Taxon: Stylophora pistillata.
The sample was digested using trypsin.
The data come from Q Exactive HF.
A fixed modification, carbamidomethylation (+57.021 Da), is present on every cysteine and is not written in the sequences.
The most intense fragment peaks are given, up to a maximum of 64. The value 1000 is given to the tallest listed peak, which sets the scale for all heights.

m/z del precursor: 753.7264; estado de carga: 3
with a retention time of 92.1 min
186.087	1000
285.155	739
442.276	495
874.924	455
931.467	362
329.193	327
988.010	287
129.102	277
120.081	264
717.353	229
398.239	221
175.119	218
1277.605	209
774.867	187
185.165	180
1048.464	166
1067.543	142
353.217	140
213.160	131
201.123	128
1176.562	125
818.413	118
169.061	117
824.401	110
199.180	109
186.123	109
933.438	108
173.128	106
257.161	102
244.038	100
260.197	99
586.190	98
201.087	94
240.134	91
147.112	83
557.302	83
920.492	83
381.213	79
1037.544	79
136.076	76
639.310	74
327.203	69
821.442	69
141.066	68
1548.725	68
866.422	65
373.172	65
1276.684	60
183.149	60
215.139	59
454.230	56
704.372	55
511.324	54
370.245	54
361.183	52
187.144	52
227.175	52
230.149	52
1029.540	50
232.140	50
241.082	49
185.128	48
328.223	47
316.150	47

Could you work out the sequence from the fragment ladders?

The neutral mass of the precursor (m/z 753.7264, 3+) is 2258.157 Da.

The y series is read from the C-terminus and starts from water plus a proton (19.018):
y1 175.119: +156.101 = R
y2 232.140: +57.021 = G
y3 329.193: +97.053 = P
y4 442.276: +113.083 = L/I
y5 557.302: +115.026 = D
y6 704.372: +147.070 = F
y7 818.413: +114.041 = N
y8 933.438: +115.025 = D
y9 1048.464: +115.026 = D
y10 1176.562: +128.098 = K
y11 1277.605: +101.043 = T
y ion 1548.725: +271.120 = maybe D + R; order not shown
Subtract the last y ion from the whole peptide (MH+): 710.44 = residues left unassigned

In the b series, reading runs from the N-terminus and begins at a proton (1.007):
b2 186.087: +185.080 = maybe A + N, or G + Q; order not shown
b3 285.155: +99.068 = V
b4 398.239: +113.084 = L/I
b5 511.324: +113.085 = L/I

Across the two ladders, b 511.324 to the complement of y 1548.725: 200.12 = maybe L/I + S, or T + V; order not shown

Reading, N- to C-terminus: {185.080}VLL{200.12}{271.120}TKDDNFDLPGR (unresolved stretches are given as masses). I and L are not distinguished.

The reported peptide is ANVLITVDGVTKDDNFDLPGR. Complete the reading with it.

- AN: calculated 185.080, observed 185.080
- TV: calculated 200.116, observed 200.12
- DGV: calculated 271.117, observed 271.120
The peptide's calculated mass is 2258.154 Da.

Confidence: firm, 99%
Interpreted peaks:
120.081 → F immonium
169.061 → b2-NH3
173.128 → int TV-CO
175.119 → y1
185.165 → int VL-CO
186.087 → b2
187.144 → int IT-CO
199.180 → int LI-CO
201.123 → int TV
213.160 → int VL
215.139 → int IT
227.175 → int LI
230.149 → int TK
232.140 → y2
257.161 → a3
285.155 → b3
316.150 → int TVD
327.203 → int NVL
328.223 → int LIT
329.193 → y3
370.245 → a4
373.172 → int TVDG
381.213 → b4-NH3
398.239 → b4
442.276 → y4
511.324 → b5
557.302 → y5
639.310 → y11^2
704.372 → y6
717.353 → y13^2
774.867 → y14^2
818.413 → y7
824.401 → y15^2
874.924 → y16^2
931.467 → y17^2
933.438 → y8
988.010 → y18^2
1037.544 → y19^2
1048.464 → y9
1176.562 → y10
1277.605 → y11
1548.725 → y14